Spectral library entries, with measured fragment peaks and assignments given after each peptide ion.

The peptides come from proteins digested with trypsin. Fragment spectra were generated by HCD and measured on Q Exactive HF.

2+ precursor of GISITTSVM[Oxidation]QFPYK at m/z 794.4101
BEGIN PEAKS
m/z=155.118 y=5
m/z=171.113 y=41 assignment=b2
m/z=173.129 y=46 assignment=int(IS-28)
m/z=175.108 y=5 assignment=int(TT-28)
m/z=185.093 y=5 assignment=int(TT-18)
m/z=187.144 y=5 assignment=int(IT-28)
m/z=201.124 y=20 assignment=int(IS)
m/z=203.103 y=5 assignment=int(TT)
m/z=215.140 y=8 assignment=int(IT)
m/z=225.902 y=5
m/z=232.062 y=11
m/z=233.129 y=8 assignment=int(PY-28)
m/z=240.135 y=58 assignment=b3-18
m/z=258.146 y=63 assignment=b3
m/z=261.125 y=8 assignment=int(PY)
m/z=276.104 y=7 assignment=int(M[Oxidation]Q)
m/z=284.162 y=8 assignment=int(SIT-18)
m/z=302.173 y=16 assignment=int(SIT)
m/z=308.199 y=6
m/z=310.176 y=11 assignment=y2
m/z=323.172 y=5
m/z=325.225 y=17
m/z=341.182 y=17
m/z=343.237 y=9
m/z=353.221 y=22 assignment=b4-18
m/z=359.195 y=9
m/z=385.209 y=5
m/z=407.231 y=83 assignment=y3
m/z=423.172 y=5 assignment=int(M[Oxidation]QF)
m/z=424.227 y=7
m/z=442.229 y=6
m/z=454.261 y=6
m/z=472.283 y=8
m/z=554.299 y=33 assignment=y4
m/z=578.278 y=5
m/z=591.286 y=10
m/z=600.300 y=5
m/z=609.277 y=6
m/z=665.333 y=9 assignment=y5-17
m/z=682.356 y=14 assignment=y5
m/z=692.324 y=6
m/z=700.351 y=4 assignment=y12-18(2+)
m/z=703.374 y=4
m/z=765.395 y=16 assignment=y6-64
m/z=775.349 y=6
m/z=811.369 y=6
m/z=829.392 y=36 assignment=y6
m/z=864.461 y=13 assignment=y7-64
m/z=928.459 y=22 assignment=y7
m/z=951.494 y=22 assignment=y8-64
m/z=1015.493 y=52 assignment=y8
m/z=1052.542 y=35 assignment=y9-64
m/z=1116.542 y=62 assignment=y9
m/z=1136.575 y=4
m/z=1153.590 y=54 assignment=y10-64
m/z=1181.566 y=7
m/z=1182.573 y=7
m/z=1199.581 y=4 assignment=y10-18
m/z=1200.583 y=6 assignment=y10-18 isotope
m/z=1217.592 y=100 assignment=y10
m/z=1267.684 y=5
m/z=1330.666 y=9 assignment=y11
m/z=1353.700 y=8 assignment=y12-64
m/z=1417.705 y=13 assignment=y12
END PEAKS
How sure: 0.99

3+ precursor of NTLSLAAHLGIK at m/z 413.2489
BEGIN PEAKS
m/z=129.102 y=16 assignment=y1-18
m/z=130.087 y=9 assignment=y1-17
m/z=132.519 y=6
m/z=143.081 y=15
m/z=147.113 y=8 assignment=y1
m/z=149.063 y=6
m/z=157.133 y=8
m/z=165.155 y=6
m/z=171.005 y=9
m/z=171.076 y=16
m/z=173.129 y=42
m/z=187.144 y=15
m/z=188.103 y=18 assignment=a2
m/z=189.015 y=9
m/z=197.130 y=9
m/z=201.124 y=23
m/z=210.080 y=15
m/z=216.099 y=15 assignment=b2
m/z=225.896 y=8
m/z=225.920 y=8
m/z=230.951 y=8
m/z=232.061 y=11
m/z=248.917 y=8
m/z=250.915 y=19
m/z=251.104 y=10
m/z=266.037 y=18
m/z=270.981 y=17
m/z=272.979 y=13
m/z=288.989 y=7
m/z=294.015 y=8
m/z=301.142 y=100
m/z=312.030 y=8
m/z=315.816 y=6
m/z=317.220 y=9 assignment=y3
m/z=319.702 y=9 assignment=y6(2+)
m/z=322.021 y=15
m/z=332.924 y=6
m/z=355.222 y=17 assignment=y7(2+)
m/z=379.000 y=6
m/z=430.302 y=9 assignment=y4
m/z=455.281 y=18 assignment=y9(2+)
m/z=567.360 y=12 assignment=y5
m/z=638.398 y=27 assignment=y6
m/z=709.437 y=46 assignment=y7
m/z=822.523 y=17 assignment=y8
m/z=909.566 y=18 assignment=y9
END PEAKS
How sure: 0.99